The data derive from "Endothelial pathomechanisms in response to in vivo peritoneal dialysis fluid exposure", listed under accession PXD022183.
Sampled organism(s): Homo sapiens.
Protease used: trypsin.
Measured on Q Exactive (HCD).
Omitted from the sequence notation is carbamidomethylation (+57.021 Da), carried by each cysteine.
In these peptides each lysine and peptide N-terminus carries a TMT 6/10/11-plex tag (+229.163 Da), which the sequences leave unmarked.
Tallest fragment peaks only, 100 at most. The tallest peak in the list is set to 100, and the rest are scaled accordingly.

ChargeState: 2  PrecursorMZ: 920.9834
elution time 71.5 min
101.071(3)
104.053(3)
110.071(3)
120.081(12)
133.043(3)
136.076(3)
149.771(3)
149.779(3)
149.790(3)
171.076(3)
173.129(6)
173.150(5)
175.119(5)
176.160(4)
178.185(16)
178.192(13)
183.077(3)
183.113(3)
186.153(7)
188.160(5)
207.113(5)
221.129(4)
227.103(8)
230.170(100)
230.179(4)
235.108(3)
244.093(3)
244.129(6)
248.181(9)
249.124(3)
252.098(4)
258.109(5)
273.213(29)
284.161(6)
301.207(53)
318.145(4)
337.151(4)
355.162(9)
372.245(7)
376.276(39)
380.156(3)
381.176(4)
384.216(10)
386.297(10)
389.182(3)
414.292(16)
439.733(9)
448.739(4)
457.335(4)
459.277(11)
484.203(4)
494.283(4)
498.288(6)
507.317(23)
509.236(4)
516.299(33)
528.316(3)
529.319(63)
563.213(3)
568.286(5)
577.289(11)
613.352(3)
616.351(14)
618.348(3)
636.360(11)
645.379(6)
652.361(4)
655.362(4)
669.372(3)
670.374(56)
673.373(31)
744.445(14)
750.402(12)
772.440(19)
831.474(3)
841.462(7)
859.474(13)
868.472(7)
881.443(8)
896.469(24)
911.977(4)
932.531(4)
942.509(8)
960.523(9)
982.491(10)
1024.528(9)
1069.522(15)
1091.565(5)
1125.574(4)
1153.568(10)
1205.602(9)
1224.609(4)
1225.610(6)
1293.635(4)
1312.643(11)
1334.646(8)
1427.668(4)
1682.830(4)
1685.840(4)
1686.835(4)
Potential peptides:
#1 ALDSGVSTMNEMK [0.99]
Mods: only the fixed ones
Chemical formula: C71[13C]8H135N17[15N]2O26S2
Calculated monoisotopic mass: 1839.9476 Da
Explained intensity: 57%
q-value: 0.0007
Protein: Mitochondrial carrier homolog 2 (MTCH2, Q9Y6C9)
Location: 207-219
Neutral mass: 1839.952 Da
Cleavage: one end was not made by the enzyme
Order not fixed by the main ion series: none
Ion assignments: {"104.05": "immonium M", "230.17": "whole tag", "244.09": "int NE", "244.13": "int SGV", "273.21": "a1", "301.21": "b1", "376.28": "y1", "386.30": "a2", "414.29": "b2", "507.32": "y2", "529.32": "b3", "616.35": "b4", "618.35": "y3-H2O", "636.36": "y3", "645.38": "a5", "655.36": "b5-H2O", "673.37": "b5", "744.45": "a6", "750.40": "y4", "772.44": "b6", "831.47": "a7", "841.46": "b7-H2O", "859.47": "b7", "881.44": "y5", "911.98": "parent-H2O 2+", "932.53": "a8", "942.51": "b8-H2O", "960.52": "b8", "982.49": "y6", "1069.52": "y7", "1091.57": "b9", "1205.60": "b10", "1225.61": "y9", "1312.64": "y10", "1334.65": "b11", "1427.67": "y11"}